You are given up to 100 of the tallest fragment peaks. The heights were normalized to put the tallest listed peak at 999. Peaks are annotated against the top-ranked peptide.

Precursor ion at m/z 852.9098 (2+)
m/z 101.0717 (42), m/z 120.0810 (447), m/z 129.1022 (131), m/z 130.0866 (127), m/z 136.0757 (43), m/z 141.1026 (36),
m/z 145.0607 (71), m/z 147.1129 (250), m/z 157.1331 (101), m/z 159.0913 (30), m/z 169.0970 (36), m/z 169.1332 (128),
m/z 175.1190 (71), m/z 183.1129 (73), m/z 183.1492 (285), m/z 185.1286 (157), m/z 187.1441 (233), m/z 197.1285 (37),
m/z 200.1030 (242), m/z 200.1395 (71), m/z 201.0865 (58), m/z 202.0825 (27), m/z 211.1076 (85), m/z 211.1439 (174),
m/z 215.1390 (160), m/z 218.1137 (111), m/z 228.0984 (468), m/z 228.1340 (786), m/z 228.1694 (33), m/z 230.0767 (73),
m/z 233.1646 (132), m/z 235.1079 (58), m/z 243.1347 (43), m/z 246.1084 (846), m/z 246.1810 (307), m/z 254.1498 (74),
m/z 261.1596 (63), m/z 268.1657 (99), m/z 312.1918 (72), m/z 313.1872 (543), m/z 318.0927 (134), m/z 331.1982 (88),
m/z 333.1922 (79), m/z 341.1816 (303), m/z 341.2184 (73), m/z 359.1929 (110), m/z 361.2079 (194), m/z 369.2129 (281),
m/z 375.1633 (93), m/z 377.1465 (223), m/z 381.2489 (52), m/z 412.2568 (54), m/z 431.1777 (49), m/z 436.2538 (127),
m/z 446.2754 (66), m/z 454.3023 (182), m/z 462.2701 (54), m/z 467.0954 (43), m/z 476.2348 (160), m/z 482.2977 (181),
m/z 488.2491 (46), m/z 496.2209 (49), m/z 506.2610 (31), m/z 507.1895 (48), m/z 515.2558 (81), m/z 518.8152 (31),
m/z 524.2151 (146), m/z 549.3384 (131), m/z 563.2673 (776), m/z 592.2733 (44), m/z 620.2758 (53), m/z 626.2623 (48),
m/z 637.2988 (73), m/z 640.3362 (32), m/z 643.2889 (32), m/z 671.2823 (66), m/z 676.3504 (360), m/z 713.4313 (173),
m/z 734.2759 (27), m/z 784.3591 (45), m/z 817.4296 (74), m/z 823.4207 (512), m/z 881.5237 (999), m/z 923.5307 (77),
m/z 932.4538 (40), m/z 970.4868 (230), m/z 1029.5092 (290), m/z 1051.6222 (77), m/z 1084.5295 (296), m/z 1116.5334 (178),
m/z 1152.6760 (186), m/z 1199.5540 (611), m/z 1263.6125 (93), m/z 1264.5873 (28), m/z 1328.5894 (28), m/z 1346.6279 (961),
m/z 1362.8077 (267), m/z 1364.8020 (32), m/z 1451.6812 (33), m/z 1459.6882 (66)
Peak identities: 120.0810 immonium F, 129.1022 y1-H2O, 130.0866 y1-NH3, 145.0607 b2, 147.1129 y1, 187.1441 int(TI-CO), 197.1285 int(TI-H2O), 202.0825 int(DN-CO), 215.1390 int(TI), 218.1137 a3, 228.0984 b3-H2O, 228.1694 y2-H2O, 230.0767 int(DN), 233.1646 int(IF-CO), 246.1084 b3, 246.1810 y2, 261.1596 int(IF), 318.0927 int(SDD), 331.1982 a4, 341.1816 b4-H2O, 359.1929 b4, 361.2079 y3, 377.1465 int(FDN), 431.1777 int(ISDD), 476.2348 y4, 488.2491 b5-H2O, 506.2610 b5, 524.2151 int(FDNF), 563.2673 y5, 676.3504 y6, 823.4207 y7, 970.4868 y8, 1084.5295 y9, 1199.5540 y10, 1346.6279 y11
What it could be: {"SGTIFDNFFISDDVK": "very high, 99%"}
PTMs: none | Theoretical neutral mass: 1703.8043 Da | Backbone bonds with an ion: 13 of 14 | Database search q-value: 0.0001 | Protein's organism: Danio rerio | Stretches of unproven order: S1-G2

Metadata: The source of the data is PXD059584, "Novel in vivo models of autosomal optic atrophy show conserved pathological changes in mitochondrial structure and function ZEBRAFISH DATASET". Species sampled: Danio rerio. The sample: material: larval heads. Peptides were produced with trypsin as the protease. Analysis was carried out on Q Exactive. The peak lists were processed by MaxQuant, which moves fragments of known charge to their 1+ m/z.